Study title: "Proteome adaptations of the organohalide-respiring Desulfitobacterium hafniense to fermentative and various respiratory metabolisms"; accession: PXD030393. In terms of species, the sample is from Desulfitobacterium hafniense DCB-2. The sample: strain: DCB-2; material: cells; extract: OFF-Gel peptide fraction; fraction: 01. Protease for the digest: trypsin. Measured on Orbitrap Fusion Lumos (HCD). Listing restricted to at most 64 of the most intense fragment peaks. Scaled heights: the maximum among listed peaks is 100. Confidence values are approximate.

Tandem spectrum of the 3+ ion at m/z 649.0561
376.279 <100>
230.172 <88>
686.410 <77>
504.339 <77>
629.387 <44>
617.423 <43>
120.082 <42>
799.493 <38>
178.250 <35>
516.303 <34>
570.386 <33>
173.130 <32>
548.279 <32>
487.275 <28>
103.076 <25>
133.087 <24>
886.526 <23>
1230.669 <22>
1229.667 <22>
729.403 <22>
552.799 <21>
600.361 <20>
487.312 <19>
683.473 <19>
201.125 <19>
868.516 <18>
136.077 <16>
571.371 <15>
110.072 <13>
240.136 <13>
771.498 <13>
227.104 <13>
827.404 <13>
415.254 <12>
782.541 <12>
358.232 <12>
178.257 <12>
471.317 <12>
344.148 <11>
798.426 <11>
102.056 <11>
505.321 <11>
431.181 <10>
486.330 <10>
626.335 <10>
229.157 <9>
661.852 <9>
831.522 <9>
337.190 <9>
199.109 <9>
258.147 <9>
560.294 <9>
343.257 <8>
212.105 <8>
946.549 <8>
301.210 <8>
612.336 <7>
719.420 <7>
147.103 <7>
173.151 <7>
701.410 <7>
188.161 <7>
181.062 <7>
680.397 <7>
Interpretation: (tmt)-ANTLGISLDDVIQK(tmt)
Estimated probability: 0.99
Theoretical neutral mass: 1944.1297 Da
Precursor error: +8.6 ppm
Explained intensity: 53%
Bond coverage: 13 of 13
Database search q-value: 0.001
Peak identities:
230.172: intact tag
240.136: internal GIS-H2O
258.147: internal GIS
301.210: b1
344.148: internal LDD
376.279: y1
415.254: b2
431.181: internal SLDD
486.330: y2-H2O
487.312: y2-NH3
504.339: y2
516.303: b3
617.423: y3
629.387: b4
686.410: b5
771.498: a6
799.493: b6
831.522: y5
868.516: b7-H2O
886.526: b7
946.549: y6
1229.667: b10
1230.669: b10+i